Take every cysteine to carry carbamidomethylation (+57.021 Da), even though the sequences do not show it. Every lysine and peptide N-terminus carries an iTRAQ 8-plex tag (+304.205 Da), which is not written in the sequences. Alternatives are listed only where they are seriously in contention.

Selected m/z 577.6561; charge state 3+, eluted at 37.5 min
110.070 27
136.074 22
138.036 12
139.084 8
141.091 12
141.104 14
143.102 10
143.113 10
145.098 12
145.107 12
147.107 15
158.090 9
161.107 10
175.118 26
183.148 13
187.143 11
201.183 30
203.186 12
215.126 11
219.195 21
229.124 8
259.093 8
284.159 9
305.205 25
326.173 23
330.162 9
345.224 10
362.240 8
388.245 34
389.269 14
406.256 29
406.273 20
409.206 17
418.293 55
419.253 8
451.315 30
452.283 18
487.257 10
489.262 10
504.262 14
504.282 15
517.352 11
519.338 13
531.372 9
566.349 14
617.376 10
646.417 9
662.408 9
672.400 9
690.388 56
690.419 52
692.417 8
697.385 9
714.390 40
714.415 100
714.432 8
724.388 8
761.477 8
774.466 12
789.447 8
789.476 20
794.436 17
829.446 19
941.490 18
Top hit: TLGNVIDPLDTIR
Confidence: 0.99
Other contenders: none
Elemental formula: C69[13C]7H131N20[15N]O24
Monoisotopic mass: 1729.9881 Da
Cleavages seen: 8 of 12
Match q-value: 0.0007
Observed mass: 1729.946 Da
Annotated peaks:
158.09,y(1)-17
175.12,y(1)
326.17,internal IDP
406.26,b(1)
487.26,y(4)-17
504.28,y(4)
519.34,b(2)
672.40,b(4)-18
690.42,b(4)
697.39,y(6)-17
714.42,y(6)
761.48,a(5)
789.48,b(5)
829.45,y(7)

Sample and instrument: Derived from Arachis hypogaea. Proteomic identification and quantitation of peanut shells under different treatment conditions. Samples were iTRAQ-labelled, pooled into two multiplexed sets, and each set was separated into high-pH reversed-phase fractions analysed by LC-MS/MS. Sample conditions: run type: fraction series; material: shell; extract: high-pH reversed-phase peptide fraction; itraq channels: mixed treatment conditions. Digestion enzyme: trypsin. Acquired on TripleTOF 5600.